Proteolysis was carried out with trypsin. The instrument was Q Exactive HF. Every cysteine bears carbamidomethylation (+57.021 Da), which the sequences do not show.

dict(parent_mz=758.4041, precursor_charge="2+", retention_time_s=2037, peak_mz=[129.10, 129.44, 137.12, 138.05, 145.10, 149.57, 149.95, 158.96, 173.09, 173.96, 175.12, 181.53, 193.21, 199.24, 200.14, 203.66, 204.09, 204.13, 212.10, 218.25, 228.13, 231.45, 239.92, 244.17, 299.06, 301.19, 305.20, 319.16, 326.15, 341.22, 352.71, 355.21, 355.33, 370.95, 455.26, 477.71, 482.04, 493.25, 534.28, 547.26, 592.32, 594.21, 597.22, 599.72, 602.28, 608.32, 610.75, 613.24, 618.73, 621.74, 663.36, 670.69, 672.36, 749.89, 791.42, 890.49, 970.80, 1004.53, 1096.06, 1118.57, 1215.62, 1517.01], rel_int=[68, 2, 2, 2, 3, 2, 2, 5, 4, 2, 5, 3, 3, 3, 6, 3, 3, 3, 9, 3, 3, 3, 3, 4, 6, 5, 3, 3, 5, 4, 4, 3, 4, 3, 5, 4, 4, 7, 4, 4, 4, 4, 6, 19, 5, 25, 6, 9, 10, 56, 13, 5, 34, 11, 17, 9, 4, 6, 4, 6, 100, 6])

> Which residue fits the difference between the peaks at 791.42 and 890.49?
That is a gap of 99.07, so it matches valine (V) (residue mass 99.07).

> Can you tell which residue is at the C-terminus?
Arginine (R).

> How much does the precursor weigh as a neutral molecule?
1514.794 Da, which is the difference m/z − 1.00728 multiplied by 2.

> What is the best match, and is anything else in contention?
TAKPNNVQAVNFGR
Reliability: 99%
Other contenders: none found

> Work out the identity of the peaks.
145.10 a_2, 173.09 b_2, 175.12 y_1, 200.14 int. AK, 212.10 int. PN, 228.13 int. VQ, 301.19 b_3, 326.15 int. PNN, 493.25 y_4, 592.32 y_5, 608.32 y_11++, 663.36 y_6, 672.36 y_12++, 749.89 precursor-NH3++, 791.42 y_7, 890.49 y_8, 1004.53 y_9, 1118.57 y_10, 1215.62 y_11

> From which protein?
KxYKxGKxW signal peptide domain-containing protein (JH395_08310, A0AAX1K6T1, Lactiplantibacillus plantarum), residues 991 to 1004; the same sequence is also encoded elsewhere (other genes: 1).